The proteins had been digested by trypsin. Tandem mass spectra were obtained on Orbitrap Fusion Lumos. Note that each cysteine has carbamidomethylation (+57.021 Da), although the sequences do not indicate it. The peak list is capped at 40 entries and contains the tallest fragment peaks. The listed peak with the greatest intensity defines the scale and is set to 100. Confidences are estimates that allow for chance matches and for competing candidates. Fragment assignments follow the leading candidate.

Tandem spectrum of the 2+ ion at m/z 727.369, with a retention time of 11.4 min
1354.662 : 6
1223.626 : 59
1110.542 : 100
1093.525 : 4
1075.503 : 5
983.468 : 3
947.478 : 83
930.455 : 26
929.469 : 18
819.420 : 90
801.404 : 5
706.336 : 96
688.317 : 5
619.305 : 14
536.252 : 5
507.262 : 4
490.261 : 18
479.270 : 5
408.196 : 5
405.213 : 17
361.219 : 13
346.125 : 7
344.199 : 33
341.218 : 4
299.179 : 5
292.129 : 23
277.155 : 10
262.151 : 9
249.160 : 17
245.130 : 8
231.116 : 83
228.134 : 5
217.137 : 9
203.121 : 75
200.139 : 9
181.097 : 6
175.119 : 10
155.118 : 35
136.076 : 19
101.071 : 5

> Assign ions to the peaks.
1110.542	y9
706.336	y6
819.420	y7
231.116	b2
947.478	y8
203.121	a2
1223.626	y10
344.199	b3
930.455	y8-NH3
292.129	int. YQ
136.076	immonium Y
929.469	y8-H2O
490.261	y4
405.213	int. LYQ
249.160	int. LY-CO
619.305	y5
361.219	y3
277.155	int. LY
175.119	y1
262.151	y2
217.137	int. ML-CO
245.130	int. ML
346.125	int. SEE
1354.662	y11
101.071	immonium Q
479.270	a4
801.404	y7-H2O
408.196	int. MLY
536.252	int. MLYQ
1075.503	b9-H2O
507.262	b4
1093.525	b9

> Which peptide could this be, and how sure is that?
VMLYQISEEVSR - very strong

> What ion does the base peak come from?
What appears at m/z 1110.542 is y9, namely the last 9 residues (YQISEEVSR), charge 1+.